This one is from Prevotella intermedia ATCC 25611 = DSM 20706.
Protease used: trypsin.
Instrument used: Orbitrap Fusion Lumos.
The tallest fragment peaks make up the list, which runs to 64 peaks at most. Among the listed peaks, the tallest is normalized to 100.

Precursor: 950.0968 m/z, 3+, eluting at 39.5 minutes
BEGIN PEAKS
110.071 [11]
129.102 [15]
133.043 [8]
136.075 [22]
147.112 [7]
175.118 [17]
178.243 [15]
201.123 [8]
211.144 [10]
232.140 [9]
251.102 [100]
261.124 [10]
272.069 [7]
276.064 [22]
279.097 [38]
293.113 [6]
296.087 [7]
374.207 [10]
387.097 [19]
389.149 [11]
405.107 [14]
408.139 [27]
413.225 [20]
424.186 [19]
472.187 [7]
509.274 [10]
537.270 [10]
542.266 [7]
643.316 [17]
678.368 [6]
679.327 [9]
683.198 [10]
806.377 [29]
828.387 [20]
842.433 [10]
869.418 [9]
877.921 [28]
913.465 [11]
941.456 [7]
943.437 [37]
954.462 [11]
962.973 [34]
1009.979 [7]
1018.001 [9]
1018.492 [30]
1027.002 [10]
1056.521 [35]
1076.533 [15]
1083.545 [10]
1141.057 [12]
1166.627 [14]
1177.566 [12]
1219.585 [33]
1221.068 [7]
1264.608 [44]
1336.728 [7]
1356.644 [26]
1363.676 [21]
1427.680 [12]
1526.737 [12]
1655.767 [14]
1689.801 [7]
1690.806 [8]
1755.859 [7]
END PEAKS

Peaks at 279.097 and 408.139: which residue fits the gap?
Gap: 129.042 | Match: glutamate (E) | Residue mass: 129.043

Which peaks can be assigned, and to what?
175.12 y1 +R; 413.23 y3 +HT; 542.27 y4 +E; 643.32 y5 +T; 806.38 y6 +Y; 943.44 y7 +H; 1056.52 y8 +L; 1219.59 y9 +Y; 1356.64 y10 +H; 1427.68 y11 +A; 1655.77 y13 +NN; 828.39 y13++; 877.92 y14++ +V; 962.97 y16++ +GI; 1027.00 y17++ +Q; 1083.55 y18++ +I; 1141.06 y19++ +D; 1221.07 y20++ +C(cam); 279.10 b2 +DY; 408.14 b3 +E; 683.20 b5 +C(cam)D; 954.46 y16-NH3++; 1018.00 y17-H2O++; 1018.49 y17-NH3++; 251.10 a2; 276.06 int(C(cam)D); 293.11 int(YE); 387.10 int(EC(cam)D-H2O); 389.15 int(C(cam)DI); 405.11 int(EC(cam)D); 110.07 imm. H; 133.04 imm. C(cam); 136.08 imm. Y

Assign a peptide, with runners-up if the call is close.
DYEC(cam)DIQGIVNNAHYLHYTEHTR - 99%

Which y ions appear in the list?
y1, y3, y4, y5, y6, y7, y8, y9, y10, y11, y13, y14, y16, y17, y18, y19 and y20.

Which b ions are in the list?
b2, b3 and b5.